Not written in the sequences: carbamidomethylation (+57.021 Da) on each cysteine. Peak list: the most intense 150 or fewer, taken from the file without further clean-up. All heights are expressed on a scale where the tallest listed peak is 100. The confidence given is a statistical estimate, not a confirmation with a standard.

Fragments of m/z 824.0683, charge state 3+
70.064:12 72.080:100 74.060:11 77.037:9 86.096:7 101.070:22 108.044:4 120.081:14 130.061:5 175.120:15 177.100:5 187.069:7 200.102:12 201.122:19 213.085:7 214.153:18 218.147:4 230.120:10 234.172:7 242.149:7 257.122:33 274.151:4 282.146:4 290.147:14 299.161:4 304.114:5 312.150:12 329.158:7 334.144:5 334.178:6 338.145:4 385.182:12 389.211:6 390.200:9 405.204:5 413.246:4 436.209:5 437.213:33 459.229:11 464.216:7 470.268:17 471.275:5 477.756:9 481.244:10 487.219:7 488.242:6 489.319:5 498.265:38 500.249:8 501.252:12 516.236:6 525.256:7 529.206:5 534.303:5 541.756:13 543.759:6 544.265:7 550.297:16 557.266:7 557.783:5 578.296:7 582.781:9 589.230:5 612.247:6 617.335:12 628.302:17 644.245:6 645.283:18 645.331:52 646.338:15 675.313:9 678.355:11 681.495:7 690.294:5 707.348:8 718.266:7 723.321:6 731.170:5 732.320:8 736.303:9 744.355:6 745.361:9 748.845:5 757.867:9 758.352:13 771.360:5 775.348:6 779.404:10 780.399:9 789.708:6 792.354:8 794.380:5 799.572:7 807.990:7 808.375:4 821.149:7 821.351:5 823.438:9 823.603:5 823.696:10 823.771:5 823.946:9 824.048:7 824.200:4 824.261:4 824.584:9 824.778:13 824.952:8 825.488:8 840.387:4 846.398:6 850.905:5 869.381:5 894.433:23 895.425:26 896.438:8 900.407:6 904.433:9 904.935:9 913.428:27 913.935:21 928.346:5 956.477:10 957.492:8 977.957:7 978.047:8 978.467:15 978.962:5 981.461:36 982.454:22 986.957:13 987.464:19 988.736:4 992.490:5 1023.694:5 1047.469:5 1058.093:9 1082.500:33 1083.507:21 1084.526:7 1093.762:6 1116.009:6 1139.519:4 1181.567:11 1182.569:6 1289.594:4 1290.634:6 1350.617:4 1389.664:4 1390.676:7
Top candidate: GAQQLFPDVFGEVTSDTQLFDR [99%]
Formula: C110H164N28O37 | Calculated mass: 2469.1812 Da | Error: +0.7 ppm | Bond coverage: 15 of 21 | Observed mass: 2469.183 Da | Order not shown by the fragments: G1-Q3, P7-V9, F10-E12
Fragment matches: [(175.120, "y1"), (290.147, "y2"), (437.213, "y3"), (550.297, "y4"), (678.355, "y5"), (779.404, "y6"), (390.200, "y6 2+"), (894.433, "y7"), (981.461, "y8"), (1082.500, "y9"), (541.756, "y9 2+"), (1181.567, "y10"), (757.867, "y13 2+"), (913.428, "y16 2+"), (986.957, "y17 2+"), (257.122, "b3"), (385.182, "b4"), (498.265, "b5"), (645.331, "b6"), (956.477, "b9"), (1289.594, "b12"), (582.781, "y10-NH3 2+"), (1350.617, "y12-NH3"), (675.313, "y12-H2O 2+"), (748.845, "y13-H2O 2+"), (904.433, "y16-H2O 2+"), (977.957, "y17-H2O 2+"), (978.467, "y17-NH3 2+"), (481.244, "b5-NH3"), (628.302, "b6-NH3"), (840.387, "b8-NH3"), (101.070, "a2"), (470.268, "a5"), (617.335, "a6"), (187.069, "internal GE"), (200.102, "internal AQ"), (201.122, "internal VT"), (213.085, "internal PD"), (214.153, "internal QL-CO"), (242.149, "internal QL"), (304.114, "internal TSD"), (645.283, "internal PDVFGE"), (70.064, "imm P"), (72.080, "imm V"), (74.060, "imm T"), (86.096, "imm L/I"), (120.081, "imm F"), (471.275, "a5 13C"), (646.338, "b6 13C"), (904.935, "y16-H2O 2+ 13C"), (913.935, "y16 2+ 13C"), (978.962, "y17-NH3 2+ 13C"), (987.464, "y17 2+ 13C"), (1083.507, "y9 13C"), (1182.569, "y10 13C")]

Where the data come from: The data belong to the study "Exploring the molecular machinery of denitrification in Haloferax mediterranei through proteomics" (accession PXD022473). The sample was taken from Haloferax mediterranei ATCC 33500. The sample: strain: R-4 (ATCC 33500); material: membrane fraction (detergent micelles); genotype: wild type; treatment: anaerobic with 50 mM nitrate (denitrifying); time: 6 days anaerobic incubation; medium: 20% salt water with 0.5% yeast extract; extract: Triton X-100 solubilised membrane proteins; method: reversed-phase peptide LC, positive ESI QTOF, Auto MS/MS. The protease here was trypsin. Precursor fragmentation: CID.